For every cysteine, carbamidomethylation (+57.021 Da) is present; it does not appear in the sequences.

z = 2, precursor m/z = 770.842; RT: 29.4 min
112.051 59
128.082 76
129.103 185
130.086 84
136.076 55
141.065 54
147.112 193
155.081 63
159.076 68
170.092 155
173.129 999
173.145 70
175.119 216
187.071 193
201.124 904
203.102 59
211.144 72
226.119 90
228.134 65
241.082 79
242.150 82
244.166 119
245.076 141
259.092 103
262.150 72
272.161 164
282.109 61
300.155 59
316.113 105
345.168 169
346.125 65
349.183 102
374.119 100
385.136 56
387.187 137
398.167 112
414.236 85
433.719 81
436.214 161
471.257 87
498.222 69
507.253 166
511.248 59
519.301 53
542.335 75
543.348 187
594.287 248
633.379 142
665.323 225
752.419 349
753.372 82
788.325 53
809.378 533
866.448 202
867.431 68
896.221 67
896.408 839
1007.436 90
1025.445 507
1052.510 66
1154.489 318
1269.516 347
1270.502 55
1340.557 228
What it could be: {"SLADEESGSASASSSR": "99%"}
Modified residues: none
Chemical formula: C58H97N19O30
Intensity explained: 68%
Bond coverage: 13 of 15
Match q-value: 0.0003
From protein: 5'-AMP-activated protein kinase catalytic subunit alpha-2 (aak-2, Q95ZQ4)
Position in protein: 535-550
Stretches of unproven order: S1-L2, G8-S9
Peak identities: 175.119 y1 | 262.150 y2 | 349.183 y3 | 436.214 y4 | 507.253 y5 | 594.287 y6 | 665.323 y7 | 809.378 y9 | 896.408 y10 | 1025.445 y11 | 1154.489 y12 | 1269.516 y13 | 1340.557 y14 | 201.124 b2 | 272.161 b3 | 387.187 b4 | 1007.436 y11-18 | 498.222 b5-18 | 173.129 a2 | 244.166 a3 | 141.065 internal SA-18 | 159.076 internal SA | 187.071 internal AD | 241.082 internal EE-18 | 245.076 internal DE | 259.092 internal EE | 300.155 internal LAD | 316.113 internal ADE | 346.125 internal EES | 374.119 internal DEE

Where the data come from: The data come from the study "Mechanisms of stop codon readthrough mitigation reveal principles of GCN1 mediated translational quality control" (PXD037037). Species in the dataset: Caenorhabditis elegans and Homo sapiens. Proteins were digested with trypsin. Peptides were fragmented with HCD and the spectra were recorded on Q Exactive HF.